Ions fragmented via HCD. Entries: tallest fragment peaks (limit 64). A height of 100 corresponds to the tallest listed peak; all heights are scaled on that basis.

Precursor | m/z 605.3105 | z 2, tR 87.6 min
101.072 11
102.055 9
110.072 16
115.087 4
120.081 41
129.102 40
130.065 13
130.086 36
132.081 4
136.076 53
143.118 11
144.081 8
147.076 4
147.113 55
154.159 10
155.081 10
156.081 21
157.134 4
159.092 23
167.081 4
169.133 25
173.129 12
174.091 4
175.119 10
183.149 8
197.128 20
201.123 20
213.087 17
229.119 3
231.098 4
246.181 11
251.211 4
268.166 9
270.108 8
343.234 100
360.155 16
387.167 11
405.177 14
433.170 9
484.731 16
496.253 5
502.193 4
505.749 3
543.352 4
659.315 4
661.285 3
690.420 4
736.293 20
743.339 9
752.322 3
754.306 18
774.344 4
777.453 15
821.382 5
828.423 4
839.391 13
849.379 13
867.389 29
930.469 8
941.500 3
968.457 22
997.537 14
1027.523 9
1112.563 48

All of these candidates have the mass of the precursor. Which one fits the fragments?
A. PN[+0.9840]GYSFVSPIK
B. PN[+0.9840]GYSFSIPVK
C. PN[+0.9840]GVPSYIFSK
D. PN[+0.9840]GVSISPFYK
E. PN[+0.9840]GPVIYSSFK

B

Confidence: high, 99%
Peak assignments: y1 +K (147.113), y2 +V (246.181), y3 +P (343.234), y5 +SI (543.352), y6 +F (690.420), y7 +S (777.453), y9 +GY (997.537), y10 +N[+0.9840] (1112.563), b2 +PN[+0.9840] (213.087), b3 +G (270.108), b4 +Y (433.170), b7 +SFS (754.306), b8 +I (867.389), y1-H2O (129.102), y1-NH3 (130.086), b5-H2O (502.193), b7-H2O (736.293), b8-H2O (849.379), a4 (405.177), a8 (839.391), int. PV-CO (169.133), int. SI-CO (173.129), int. PV (197.128), int. SI (201.123), imm. F (120.081), imm. Y (136.076)